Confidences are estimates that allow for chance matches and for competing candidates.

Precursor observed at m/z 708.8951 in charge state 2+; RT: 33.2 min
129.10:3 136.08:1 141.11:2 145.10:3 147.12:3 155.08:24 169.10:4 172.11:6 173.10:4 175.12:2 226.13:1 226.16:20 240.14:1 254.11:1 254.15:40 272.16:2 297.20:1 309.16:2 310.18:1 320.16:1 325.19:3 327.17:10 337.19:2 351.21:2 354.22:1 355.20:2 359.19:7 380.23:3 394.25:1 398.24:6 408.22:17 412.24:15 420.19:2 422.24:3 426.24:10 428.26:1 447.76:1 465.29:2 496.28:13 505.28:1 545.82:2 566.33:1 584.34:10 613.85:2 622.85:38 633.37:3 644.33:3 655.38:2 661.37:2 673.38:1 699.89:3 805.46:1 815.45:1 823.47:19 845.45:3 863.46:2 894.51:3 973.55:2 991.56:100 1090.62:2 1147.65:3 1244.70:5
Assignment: ATPGVPAPAAPKPDK (confident, 99%)
Molecular formula: C64H105N17O19
Intensity explained: 75%
Protein match: Endolytic murein transglycosylase (mltG, A0A3G8M9G3)
Order taken from the database: P8-A9, P11-K12, P13-K15
Interpreted peaks:
- 254.15: int PGV
- 309.16: b4-H2O
- 325.19: int GVPA
- 327.17: b4
- 355.20: y7-NH3++
- 359.19: y3
- 398.24: a5
- 408.22: b5-H2O
- 412.24: y8++
- 422.24: int PGVPA
- 426.24: b5
- 447.76: y9++
- 496.28: y10++
- 505.28: b6-H2O
- 545.82: y11++
- 566.33: y5-H2O
- 584.34: y5
- 613.85: y13-H2O++
- 622.85: y13++
- 655.38: y6
- 673.38: y14++
- 699.89: precursor-H2O++
- 805.46: y8-H2O
- 815.45: b10-H2O
- 823.47: y8
- 894.51: y9
- 973.55: y10-H2O
- 991.56: y10
- 1090.62: y11
- 1147.65: y12
- 1244.70: y13

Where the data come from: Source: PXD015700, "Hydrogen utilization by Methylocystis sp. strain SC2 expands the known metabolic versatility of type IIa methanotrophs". The analysed material came from Methylocystis hydrogenophila. Experimental condition: strain: SC2; material: cells. Protease: trypsin. The instrument was Q Exactive.